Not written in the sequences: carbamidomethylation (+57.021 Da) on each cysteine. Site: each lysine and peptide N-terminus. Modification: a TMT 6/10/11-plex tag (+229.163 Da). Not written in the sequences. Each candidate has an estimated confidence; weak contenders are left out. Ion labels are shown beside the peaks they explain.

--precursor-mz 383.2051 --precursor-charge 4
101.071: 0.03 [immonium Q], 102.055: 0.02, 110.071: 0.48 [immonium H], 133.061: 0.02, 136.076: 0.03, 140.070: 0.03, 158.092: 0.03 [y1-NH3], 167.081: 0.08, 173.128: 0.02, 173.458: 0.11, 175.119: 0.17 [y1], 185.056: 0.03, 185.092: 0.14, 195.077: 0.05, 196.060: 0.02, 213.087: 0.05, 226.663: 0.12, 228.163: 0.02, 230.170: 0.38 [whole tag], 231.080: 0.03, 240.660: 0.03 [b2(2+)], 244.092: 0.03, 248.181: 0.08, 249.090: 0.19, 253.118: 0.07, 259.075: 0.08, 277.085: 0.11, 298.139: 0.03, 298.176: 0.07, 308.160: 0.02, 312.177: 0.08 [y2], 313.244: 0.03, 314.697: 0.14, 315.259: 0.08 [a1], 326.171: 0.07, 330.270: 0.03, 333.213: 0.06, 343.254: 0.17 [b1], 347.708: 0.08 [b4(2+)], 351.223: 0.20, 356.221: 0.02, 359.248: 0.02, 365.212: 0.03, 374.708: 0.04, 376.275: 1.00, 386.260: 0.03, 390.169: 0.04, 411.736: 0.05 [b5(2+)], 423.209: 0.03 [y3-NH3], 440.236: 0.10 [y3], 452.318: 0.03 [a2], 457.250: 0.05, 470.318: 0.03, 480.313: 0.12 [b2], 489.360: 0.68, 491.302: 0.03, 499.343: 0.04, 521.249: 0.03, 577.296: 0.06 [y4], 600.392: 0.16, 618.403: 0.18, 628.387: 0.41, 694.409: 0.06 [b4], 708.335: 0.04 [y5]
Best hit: IHVDQMHQHR
Estimated confidence: 99%
Alternatives: none
Modifications: only the fixed ones
Molecular formula: C62[13C]4H105N22[15N]O17S
Monoisotopic mass: 1528.7884 Da
Error: +1.9 ppm
Share of listed intensity explained: 30%
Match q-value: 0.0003
From protein: Intraflagellar transport protein 57 homolog (IFT57, Q9NWB7)
Residues: 263-272
Residues whose order the peaks leave open: V3-D4

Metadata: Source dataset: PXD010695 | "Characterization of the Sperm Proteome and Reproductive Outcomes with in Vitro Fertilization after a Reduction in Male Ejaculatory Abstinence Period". Organism(s): Homo sapiens. Recorded for this sample: material: sperm from semen; clinical group: normal. Protease: trypsin. The mass spectrometer used was Orbitrap Fusion, with HCD as the fragmentation method.